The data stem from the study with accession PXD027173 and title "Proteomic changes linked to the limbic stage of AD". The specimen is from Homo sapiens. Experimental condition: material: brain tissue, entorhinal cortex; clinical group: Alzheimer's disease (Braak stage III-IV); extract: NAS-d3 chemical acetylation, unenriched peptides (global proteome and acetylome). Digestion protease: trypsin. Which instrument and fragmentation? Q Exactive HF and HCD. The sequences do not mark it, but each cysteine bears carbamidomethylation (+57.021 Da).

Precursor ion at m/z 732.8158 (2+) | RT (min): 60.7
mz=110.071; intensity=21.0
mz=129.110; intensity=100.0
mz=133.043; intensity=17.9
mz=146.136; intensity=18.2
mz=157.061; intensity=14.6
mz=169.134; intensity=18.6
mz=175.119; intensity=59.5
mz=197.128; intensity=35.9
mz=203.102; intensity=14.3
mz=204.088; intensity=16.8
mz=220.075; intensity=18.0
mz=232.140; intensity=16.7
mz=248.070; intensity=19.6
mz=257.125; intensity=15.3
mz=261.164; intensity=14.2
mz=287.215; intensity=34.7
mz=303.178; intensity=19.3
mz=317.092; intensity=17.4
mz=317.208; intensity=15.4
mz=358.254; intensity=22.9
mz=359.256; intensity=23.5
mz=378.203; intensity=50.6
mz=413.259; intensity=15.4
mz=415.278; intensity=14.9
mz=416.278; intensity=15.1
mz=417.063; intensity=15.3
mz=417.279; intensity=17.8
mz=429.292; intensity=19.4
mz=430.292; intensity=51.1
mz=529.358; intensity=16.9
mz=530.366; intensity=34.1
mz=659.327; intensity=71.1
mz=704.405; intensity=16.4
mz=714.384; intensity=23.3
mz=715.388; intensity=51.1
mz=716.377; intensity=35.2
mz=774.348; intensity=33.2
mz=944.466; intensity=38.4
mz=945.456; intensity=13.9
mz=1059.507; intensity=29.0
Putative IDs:
  CSSADGLDGPAMGAR, probability 0.99
Elemental formula: C56H93N19O23S2; Precursor mass error: +2.5 ppm; Cleavages seen: 6 of 14; Source protein: Disks large-associated protein 3 (DLGAP3, O95886); Position in protein: 579-593; Observed mass: 1463.617 Da; Order not fixed by the main ion series: C1-S2, S3-D5, G6-L7, G9-M12, G13-A14
Annotated peaks:
- 133.04: a1
- 175.12: y1
- 220.08: a2
- 248.07: b2
- 303.18: y3
- 317.09: b3-H2O
- 659.33: y7
- 774.35: y8
- 944.47: y10